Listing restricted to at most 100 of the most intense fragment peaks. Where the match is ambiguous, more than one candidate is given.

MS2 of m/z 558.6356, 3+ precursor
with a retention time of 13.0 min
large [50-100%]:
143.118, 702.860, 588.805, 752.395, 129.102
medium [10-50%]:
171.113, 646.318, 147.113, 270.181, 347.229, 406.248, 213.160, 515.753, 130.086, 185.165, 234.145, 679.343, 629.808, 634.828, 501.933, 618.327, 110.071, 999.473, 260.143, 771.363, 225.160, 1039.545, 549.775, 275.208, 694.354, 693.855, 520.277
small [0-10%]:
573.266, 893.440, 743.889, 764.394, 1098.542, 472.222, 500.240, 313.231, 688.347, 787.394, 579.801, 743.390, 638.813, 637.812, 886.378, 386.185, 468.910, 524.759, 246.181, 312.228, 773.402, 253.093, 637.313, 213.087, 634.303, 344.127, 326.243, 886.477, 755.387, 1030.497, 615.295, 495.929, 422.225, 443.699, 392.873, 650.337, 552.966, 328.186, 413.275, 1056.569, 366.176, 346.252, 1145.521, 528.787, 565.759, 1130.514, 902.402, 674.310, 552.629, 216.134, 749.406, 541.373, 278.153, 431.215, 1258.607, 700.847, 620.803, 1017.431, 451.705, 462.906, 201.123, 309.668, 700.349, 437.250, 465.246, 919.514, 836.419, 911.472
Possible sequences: {"GLVLDHGARHPDMKK": 0.99}
Chemical formula: C72H120N24O20S | Intensity explained: 70% | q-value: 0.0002 | Observed mass: 1672.885 Da | Order taken from the database: G1-L2, G7-R9, P11-D12
Ion assignments: 110.07 [Imm-H], 129.10 [y1-18], 130.09 [y1-17], 143.12 [a2], 147.11 [y1], 171.11 [b2], 185.17 [int. LV-28], 213.09 [int. PD], 213.16 [int. LV], 253.09 [int. DH], 260.14 [int. MK], 270.18 [b3], 275.21 [y2], 309.67 [y5(2+)], 326.24 [int. LVL], 328.19 [int. VLD], 344.13 [int. PDM], 366.18 [int. LDH], 406.25 [y3], 422.23 [int. HGAR], 465.25 [int. VLDH], 468.91 [y12(3+)], 472.22 [int. PDMK], 501.93 [y13(3+)], 520.28 [y9(2+)], 528.79 [b10(2+)], 552.63 [precursor-18(3+)], 552.97 [precursor-18(3+) M+1], 579.80 [y10-18(2+)], 588.81 [y10(2+)], 618.33 [y5], 634.83 [b12(2+)], 637.31 [y11-18(2+)], 637.81 [y11-17(2+)], 646.32 [y11(2+)], 693.86 [y12-18(2+)], 694.35 [y12-17(2+)], 700.35 [b13(2+)], 700.85 [b13(2+) M+1], 702.86 [y12(2+)], 743.39 [y13-18(2+)], 743.89 [y13-17(2+)], 752.40 [y13(2+)], 755.39 [y6], 764.39 [b14(2+)], 919.51 [b9], 1039.55 [y9], 1056.57 [b10]

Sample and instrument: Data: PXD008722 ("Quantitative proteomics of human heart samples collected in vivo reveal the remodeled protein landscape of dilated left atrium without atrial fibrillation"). The sample is from Homo sapiens. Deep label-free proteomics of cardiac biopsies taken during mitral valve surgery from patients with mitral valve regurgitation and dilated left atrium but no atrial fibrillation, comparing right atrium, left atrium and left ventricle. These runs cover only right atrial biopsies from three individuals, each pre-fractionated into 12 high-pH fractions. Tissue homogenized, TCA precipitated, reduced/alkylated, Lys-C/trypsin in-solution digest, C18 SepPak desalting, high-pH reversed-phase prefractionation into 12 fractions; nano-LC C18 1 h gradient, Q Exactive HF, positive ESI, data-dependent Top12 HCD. Sample conditions: material: right atrium biopsy; clinical group: mitral valve regurgitation; fraction: 1. Digest: trypsin. The fragments were produced by HCD.